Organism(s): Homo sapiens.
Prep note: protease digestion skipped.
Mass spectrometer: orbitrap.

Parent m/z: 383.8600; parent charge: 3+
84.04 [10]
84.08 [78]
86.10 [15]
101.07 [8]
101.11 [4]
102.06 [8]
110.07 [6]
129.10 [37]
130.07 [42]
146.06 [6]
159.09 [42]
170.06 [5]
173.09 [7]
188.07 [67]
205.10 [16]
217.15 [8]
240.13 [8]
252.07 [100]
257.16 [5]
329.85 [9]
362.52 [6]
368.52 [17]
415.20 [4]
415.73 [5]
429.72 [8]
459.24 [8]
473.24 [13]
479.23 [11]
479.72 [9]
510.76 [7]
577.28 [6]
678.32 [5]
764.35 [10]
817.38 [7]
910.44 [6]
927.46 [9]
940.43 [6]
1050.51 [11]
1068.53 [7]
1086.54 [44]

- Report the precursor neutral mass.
  (m/z − 1.00728) × 3 = 1148.558 Da.

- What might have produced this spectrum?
  KQQSTRESW 0.99

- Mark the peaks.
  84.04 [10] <E-H2O immonium>
84.08 [78] <K-NH3 immonium>
86.10 [15] <n/a>
101.07 [8] <Q immonium>
101.11 [4] <a1>
102.06 [8] <E immonium>
110.07 [6] <n/a>
129.10 [37] <n/a>
130.07 [42] <n/a>
146.06 [6] <n/a>
159.09 [42] <W immonium>
170.06 [5] <n/a>
173.09 [7] <n/a>
188.07 [67] <n/a>
205.10 [16] <y1>
217.15 [8] <n/a>
240.13 [8] <b2-NH3>
252.07 [100] <n/a>
257.16 [5] <b2>
329.85 [9] <n/a>
362.52 [6] <n/a>
368.52 [17] <n/a>
415.20 [4] <n/a>
415.73 [5] <n/a>
429.72 [8] <b7²⁺>
459.24 [8] <n/a>
473.24 [13] <b8²⁺>
479.23 [11] <n/a>
479.72 [9] <n/a>
510.76 [7] <n/a>
577.28 [6] <y4>
678.32 [5] <y5>
764.35 [10] <n/a>
817.38 [7] <n/a>
910.44 [6] <n/a>
927.46 [9] <b8-H2O>
940.43 [6] <n/a>
1050.51 [11] <n/a>
1068.53 [7] <n/a>
1086.54 [44] <n/a>

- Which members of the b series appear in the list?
  b2, b7 and b8.

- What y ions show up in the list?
  y1, y4 and y5.

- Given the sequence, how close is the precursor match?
  We calculate m/z 383.8598, so the error is +0.6 ppm.

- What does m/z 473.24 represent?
  m/z 473.24: b8²⁺, the first 8 residues (KQQSTRES), charge 2+.